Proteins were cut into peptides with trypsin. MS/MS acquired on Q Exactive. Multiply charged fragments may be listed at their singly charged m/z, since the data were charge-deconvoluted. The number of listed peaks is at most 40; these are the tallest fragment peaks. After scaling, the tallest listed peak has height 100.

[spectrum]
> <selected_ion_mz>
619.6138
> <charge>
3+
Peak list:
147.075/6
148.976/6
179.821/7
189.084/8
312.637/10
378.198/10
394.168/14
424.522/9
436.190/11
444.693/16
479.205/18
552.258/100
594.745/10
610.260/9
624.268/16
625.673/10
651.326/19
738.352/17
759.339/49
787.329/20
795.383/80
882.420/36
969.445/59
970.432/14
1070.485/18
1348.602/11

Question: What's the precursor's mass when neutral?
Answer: Result 1855.820 Da; calc: (m/z − 1.00728) × 3.

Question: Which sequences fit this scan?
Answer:
1) PSSHSQYTSSGSVSSSGSK: firm, 99%

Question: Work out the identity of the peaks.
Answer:
552.26: y(6)
795.38: y(9)
969.45: y(11)
759.34: a(7)
882.42: y(10)
787.33: b(7)
651.33: y(7)
479.21: b(9)-H2O++
1070.49: y(12)
738.35: y(8)
624.27: b(6)
444.69: b(8)++
394.17: b(7)++
378.20: y(4)
312.64: b(6)++
594.75: b(12)-H2O++
189.08: int(TS)

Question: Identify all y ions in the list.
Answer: y4, y6, y7, y8, y9, y10, y11 and y12.

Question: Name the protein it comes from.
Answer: Mediator of RNA polymerase II transcription subunit 1 (MED1, Q15648), residues 1077 to 1095.

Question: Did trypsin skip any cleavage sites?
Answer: No site was missed.

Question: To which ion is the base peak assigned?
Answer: The peak at m/z 552.258 is the ion y(6), which here means the last 6 residues (SSSGSK), charge 1+.